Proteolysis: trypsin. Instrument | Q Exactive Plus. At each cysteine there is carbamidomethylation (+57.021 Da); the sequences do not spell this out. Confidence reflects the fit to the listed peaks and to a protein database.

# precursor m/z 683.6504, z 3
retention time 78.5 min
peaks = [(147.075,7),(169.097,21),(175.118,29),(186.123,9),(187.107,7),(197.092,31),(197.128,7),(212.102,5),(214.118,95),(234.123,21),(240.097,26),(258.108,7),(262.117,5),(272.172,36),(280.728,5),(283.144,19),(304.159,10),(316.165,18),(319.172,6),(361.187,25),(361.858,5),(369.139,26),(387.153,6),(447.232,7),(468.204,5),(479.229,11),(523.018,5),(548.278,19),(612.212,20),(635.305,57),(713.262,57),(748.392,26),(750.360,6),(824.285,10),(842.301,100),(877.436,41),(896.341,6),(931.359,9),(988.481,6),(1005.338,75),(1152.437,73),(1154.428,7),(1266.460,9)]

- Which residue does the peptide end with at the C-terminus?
  Arginine (R)

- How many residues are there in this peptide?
  18 residues in total.

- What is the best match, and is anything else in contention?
  #1 EQEVSDNELQELSTQGSR [almost certain, 99%]

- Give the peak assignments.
  y1	175.118
b2-H2O	240.097
b2	258.108
y3	319.172
b3-H2O	369.139
b3	387.153
y4	447.232
b4-H2O	468.204
y5	548.278
y6	635.305
y7	748.392
y8	877.436
b8	931.359

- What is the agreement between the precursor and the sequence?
  The calculated m/z comes out at 683.6504, for an error of 0.0 ppm.

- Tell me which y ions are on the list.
  y1, y3, y4, y5, y6, y7 and y8.

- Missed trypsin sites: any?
  Missed sites: 0.